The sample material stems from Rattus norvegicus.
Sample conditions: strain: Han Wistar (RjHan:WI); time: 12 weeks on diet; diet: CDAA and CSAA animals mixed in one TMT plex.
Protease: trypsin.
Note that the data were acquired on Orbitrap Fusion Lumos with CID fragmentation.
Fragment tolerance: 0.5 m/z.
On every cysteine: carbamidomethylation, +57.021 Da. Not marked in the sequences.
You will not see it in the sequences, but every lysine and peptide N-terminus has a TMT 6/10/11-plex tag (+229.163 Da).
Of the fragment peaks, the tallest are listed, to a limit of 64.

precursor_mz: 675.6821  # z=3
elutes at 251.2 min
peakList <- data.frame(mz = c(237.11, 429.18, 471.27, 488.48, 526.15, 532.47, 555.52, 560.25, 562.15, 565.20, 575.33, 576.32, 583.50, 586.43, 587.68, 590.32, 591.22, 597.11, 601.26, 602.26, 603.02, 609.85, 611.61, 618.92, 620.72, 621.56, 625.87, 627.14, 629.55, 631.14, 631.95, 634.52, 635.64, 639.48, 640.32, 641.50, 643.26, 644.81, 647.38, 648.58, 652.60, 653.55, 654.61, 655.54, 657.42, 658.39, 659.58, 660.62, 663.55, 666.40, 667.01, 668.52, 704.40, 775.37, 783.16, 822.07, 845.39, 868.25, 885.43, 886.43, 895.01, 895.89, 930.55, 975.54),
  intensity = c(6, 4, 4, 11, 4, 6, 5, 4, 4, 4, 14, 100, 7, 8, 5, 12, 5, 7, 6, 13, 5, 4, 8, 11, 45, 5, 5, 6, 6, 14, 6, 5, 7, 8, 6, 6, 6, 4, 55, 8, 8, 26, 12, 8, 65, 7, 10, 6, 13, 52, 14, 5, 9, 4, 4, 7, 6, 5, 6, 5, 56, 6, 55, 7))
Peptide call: VFEVSLADLQNDEVAF
Certainty: 0.90
Theoretical neutral mass: 2024.0305 Da
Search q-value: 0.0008
Measured neutral mass: 2024.024 Da
Specificity: one end was not made by the enzyme
Residues whose order the peaks leave open: V1-V4, S5-A7, D8-L9, N11-V14
Ions assigned: 657.42 b10-H2O++ | 895.01 b14++ | 930.55 b15++ | 666.40 b10++ | 602.26 b9++ | 488.48 b7++ | 704.40 b4 | 975.54 b7 | 237.11 y2